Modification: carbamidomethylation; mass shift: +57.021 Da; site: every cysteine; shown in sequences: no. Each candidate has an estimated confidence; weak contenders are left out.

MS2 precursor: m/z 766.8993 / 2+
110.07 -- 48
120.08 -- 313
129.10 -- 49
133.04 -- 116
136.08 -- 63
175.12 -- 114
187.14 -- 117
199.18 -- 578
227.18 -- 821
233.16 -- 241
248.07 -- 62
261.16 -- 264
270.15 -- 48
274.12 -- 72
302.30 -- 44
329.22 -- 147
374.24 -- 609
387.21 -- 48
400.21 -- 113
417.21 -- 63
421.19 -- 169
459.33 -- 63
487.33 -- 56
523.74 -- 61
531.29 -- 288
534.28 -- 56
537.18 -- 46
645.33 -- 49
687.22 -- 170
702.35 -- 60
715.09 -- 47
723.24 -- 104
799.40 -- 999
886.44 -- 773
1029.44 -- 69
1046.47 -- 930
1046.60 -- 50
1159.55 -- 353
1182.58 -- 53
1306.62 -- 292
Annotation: 175.12 y1; 531.29 y5; 645.33 y6; 702.35 y7; 799.40 y8; 400.21 y8(2+); 886.44 y9; 1046.47 y10; 523.74 y10(2+); 1159.55 y11; 1306.62 y12; 227.18 b2; 374.24 b3; 487.33 b4; 417.21 y4-17; 1029.44 y10-17; 199.18 a2; 459.33 a4; 233.16 int(IF-28); 248.07 int(CS); 261.16 int(IF); 274.12 int(LC); 421.19 int(FLC); 534.28 int(IFLC); 120.08 Imm-F; 133.04 Imm-C(cam)
Hits:
1. LIFLCSPGNPTGTR 99%
Bonds covered: 9 of 13; Protein: histidinol-phosphate transaminase (A0A0F7SUF0); Location: 177-190; Taxon: Phaffia rhodozyma; Precursor neutral mass: 1531.784 Da; Order not shown by the fragments: P10-T13

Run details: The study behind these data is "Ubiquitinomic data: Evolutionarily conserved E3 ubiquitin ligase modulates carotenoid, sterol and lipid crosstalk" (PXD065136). Source species: Phaffia rhodozyma. The sample: strain: CBS 6938; genotype: wild type; material: cells; time: 12 h culture; extract: K-ε-GG ubiquitin remnant peptide enrichment. The protease used was trypsin. Fragmentation was carried out by HCD, with Q Exactive HF-X as the instrument.